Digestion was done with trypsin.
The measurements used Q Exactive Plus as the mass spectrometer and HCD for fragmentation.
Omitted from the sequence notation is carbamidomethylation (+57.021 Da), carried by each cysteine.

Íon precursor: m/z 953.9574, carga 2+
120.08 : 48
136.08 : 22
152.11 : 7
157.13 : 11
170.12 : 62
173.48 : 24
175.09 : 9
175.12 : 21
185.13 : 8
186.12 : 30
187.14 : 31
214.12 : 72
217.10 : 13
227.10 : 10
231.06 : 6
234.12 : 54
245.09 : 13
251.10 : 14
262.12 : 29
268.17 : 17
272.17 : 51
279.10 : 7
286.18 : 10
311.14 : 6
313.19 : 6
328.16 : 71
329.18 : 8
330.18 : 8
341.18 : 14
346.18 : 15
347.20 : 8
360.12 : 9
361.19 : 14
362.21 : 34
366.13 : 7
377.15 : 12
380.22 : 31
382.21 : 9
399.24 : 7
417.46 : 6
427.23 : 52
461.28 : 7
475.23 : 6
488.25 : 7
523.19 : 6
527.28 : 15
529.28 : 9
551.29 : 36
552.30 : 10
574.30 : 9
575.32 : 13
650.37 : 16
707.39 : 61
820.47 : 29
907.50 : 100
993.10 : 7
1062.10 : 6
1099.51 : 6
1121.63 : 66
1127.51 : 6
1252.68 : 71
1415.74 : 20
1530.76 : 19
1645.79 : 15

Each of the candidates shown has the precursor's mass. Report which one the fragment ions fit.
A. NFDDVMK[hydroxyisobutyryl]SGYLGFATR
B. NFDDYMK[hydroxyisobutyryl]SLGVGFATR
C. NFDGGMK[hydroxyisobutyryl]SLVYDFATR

Option B, NFDDYMK[hydroxyisobutyryl]SLGVGFATR. A count of matched b and y ions gives 8 for A, 14 for B and 6 for C.

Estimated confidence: high
Peak labels:
imm(F): 120.08
imm(Y): 136.08
y1: 175.12
internal GVG: 214.12
internal DD: 231.06
a2: 234.12
b2-NH3: 245.09
internal DY-CO: 251.10
b2: 262.12
internal DY: 279.10
y3-NH3: 330.18
internal MK[hydroxyisobutyryl]: 346.18
y3: 347.20
b3-NH3: 360.12
internal GVGF: 361.19
b3: 377.15
y5: 551.29
y6: 650.37
y7: 707.39
y8: 820.47
y9: 907.50
y10: 1121.63
y11: 1252.68
y12: 1415.74
y13: 1530.76
y14: 1645.79